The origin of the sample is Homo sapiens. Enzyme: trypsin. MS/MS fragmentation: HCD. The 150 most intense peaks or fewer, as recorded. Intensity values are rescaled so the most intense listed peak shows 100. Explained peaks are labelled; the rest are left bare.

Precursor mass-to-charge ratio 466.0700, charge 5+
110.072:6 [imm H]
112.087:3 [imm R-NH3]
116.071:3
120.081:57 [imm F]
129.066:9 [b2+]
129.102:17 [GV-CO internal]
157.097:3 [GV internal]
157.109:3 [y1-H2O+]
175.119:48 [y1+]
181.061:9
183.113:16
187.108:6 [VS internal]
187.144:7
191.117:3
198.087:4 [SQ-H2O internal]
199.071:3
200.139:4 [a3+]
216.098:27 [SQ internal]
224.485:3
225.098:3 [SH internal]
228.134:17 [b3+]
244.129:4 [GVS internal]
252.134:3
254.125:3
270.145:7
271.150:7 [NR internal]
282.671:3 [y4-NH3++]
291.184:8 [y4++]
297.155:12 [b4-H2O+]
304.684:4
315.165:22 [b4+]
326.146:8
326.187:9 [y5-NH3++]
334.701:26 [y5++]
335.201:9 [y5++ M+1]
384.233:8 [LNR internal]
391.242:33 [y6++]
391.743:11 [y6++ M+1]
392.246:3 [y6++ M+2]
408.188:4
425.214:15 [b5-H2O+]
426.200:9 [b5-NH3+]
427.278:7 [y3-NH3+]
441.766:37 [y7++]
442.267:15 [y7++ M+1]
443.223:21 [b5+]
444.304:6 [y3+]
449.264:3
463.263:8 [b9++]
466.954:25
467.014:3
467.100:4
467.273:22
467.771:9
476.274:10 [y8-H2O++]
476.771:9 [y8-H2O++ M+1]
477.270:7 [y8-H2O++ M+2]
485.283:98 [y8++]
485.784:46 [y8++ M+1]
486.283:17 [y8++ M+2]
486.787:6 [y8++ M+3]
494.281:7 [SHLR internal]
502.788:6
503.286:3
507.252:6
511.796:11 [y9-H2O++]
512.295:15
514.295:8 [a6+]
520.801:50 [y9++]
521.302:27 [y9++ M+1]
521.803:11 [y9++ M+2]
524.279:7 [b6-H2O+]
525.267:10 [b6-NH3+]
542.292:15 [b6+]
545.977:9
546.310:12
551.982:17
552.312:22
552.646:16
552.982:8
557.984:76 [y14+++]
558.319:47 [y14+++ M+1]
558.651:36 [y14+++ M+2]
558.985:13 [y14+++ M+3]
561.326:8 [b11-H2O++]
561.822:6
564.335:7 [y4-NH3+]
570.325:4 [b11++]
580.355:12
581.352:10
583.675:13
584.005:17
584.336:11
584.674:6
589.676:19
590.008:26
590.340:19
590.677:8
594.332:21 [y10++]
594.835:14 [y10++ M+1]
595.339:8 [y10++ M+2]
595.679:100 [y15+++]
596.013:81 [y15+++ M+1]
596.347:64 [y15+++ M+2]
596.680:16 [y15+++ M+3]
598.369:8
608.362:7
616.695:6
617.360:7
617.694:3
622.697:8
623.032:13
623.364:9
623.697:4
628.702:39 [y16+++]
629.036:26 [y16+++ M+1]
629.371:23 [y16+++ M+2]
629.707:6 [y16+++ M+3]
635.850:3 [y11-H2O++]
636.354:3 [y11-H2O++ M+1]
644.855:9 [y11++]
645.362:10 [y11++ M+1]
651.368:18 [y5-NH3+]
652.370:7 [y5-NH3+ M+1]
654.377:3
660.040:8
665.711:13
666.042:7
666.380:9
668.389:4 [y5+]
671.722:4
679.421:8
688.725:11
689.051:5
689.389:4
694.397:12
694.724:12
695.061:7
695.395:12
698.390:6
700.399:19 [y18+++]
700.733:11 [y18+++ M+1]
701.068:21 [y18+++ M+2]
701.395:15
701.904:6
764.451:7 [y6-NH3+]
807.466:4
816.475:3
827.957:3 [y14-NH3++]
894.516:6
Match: AGVSQVLNRLTFASTLSHLRR (strong, 90%)
PTMs: none
Mass error: +4.6 ppm
Protein: DNA-directed RNA polymerase II subunit RPB2 (POLR2B, P30876)
Protein positions: 464-484
Protein's organism: Homo sapiens
Neutral mass: 2325.314 Da